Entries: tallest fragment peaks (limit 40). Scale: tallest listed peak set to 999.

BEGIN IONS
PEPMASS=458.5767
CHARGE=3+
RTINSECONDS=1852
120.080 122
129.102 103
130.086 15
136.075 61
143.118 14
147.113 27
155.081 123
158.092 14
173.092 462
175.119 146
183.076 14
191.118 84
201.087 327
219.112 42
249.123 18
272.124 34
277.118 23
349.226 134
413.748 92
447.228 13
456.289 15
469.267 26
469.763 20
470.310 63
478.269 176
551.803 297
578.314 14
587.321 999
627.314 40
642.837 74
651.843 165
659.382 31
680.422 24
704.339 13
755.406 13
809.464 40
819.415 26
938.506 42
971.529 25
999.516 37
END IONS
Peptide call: AEAFEEARPVVR (99%)
Chemical formula: C60H96N18O19 | Theoretical neutral mass: 1372.7099 Da | Error: -1.2 ppm | Bonds covered: 8 of 11 | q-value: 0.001 | From protein: Complement component c3-1 (C3, F8R8R0) | Position in protein: 1231-1242 | Species: Dicentrarchus labrax | Measured neutral mass: 1372.708 Da | Stretches of unproven order: A7-R8, P9-V11
Matched peaks: 120.080 (imm. F); 158.092 (y1-NH3); 173.092 (a2); 175.119 (y1); 183.076 (b2-H2O); 191.118 (int AF-CO); 201.087 (b2); 219.112 (int AF); 249.123 (int FE-CO); 272.124 (b3); 277.118 (int FE); 349.226 (y6(2+)); 413.748 (y7(2+)); 469.267 (y8-H2O(2+)); 470.310 (y4); 478.269 (y8(2+)); 551.803 (y9(2+)); 578.314 (y10-H2O(2+)); 587.321 (y10(2+)); 642.837 (y11-H2O(2+)); 651.843 (y11(2+)); 680.422 (y6-NH3); 809.464 (y7-NH3); 938.506 (y8-NH3)

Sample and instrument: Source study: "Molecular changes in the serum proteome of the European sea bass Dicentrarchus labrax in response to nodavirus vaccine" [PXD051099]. Organism: Dicentrarchus labrax. Recorded for this sample: material: blood serum. Cleaved with trypsin. Instrument | Orbitrap Exploris 480.